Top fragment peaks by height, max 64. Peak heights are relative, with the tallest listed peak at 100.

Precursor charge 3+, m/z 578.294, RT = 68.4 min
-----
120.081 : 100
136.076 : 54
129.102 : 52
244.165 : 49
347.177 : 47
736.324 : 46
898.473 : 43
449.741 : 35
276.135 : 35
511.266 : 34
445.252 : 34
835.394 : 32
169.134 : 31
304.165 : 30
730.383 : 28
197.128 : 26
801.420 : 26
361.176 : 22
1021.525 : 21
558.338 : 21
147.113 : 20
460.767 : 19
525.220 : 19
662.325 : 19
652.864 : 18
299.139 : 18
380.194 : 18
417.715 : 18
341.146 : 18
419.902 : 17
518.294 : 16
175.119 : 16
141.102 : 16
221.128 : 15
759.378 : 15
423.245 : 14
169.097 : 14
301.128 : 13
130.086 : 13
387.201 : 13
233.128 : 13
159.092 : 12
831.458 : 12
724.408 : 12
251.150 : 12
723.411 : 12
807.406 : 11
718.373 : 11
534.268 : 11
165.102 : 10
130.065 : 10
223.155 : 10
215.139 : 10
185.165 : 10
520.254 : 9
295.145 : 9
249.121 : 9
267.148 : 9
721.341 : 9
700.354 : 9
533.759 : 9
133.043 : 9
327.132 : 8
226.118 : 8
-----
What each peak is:
| m/z | ion |
|---|---|
| 175.119 | y1 |
| 445.252 | y5 |
| 558.338 | y6 |
| 730.383 | y8 |
| 801.420 | y9 |
| 898.473 | y10 |
| 449.741 | y10++ |
| 251.150 | b2 |
| 520.254 | b5 |
| 736.324 | b7 |
| 835.394 | b8 |
| 223.155 | a2 |
| 226.118 | int PAG |
| 341.146 | int PAGD |
Candidate sequences:
  HIGPDTDVPAGDIGVGGR - secure, 99%
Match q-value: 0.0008
Protein's organism: Nematostella vectensis
Neutral mass: 1731.860 Da

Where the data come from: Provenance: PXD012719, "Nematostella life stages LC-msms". The sample analysed here came from Nematostella vectensis. Digestion: trypsin. Instrument used: Q Exactive. Fragmentation used: HCD.